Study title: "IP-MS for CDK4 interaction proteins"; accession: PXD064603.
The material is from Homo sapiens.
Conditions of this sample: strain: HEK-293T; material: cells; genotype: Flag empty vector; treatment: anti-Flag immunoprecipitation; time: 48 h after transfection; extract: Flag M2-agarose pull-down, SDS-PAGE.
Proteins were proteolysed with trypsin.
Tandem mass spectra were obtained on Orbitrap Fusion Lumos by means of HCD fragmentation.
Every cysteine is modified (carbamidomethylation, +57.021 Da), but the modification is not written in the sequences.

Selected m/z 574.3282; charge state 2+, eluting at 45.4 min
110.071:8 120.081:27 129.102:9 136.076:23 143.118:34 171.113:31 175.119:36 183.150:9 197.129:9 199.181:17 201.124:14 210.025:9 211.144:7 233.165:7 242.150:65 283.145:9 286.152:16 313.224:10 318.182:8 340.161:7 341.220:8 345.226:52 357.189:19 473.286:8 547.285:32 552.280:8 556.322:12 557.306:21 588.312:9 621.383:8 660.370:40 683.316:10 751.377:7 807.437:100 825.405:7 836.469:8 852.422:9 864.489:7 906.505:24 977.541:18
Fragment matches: none
Putative IDs: unknown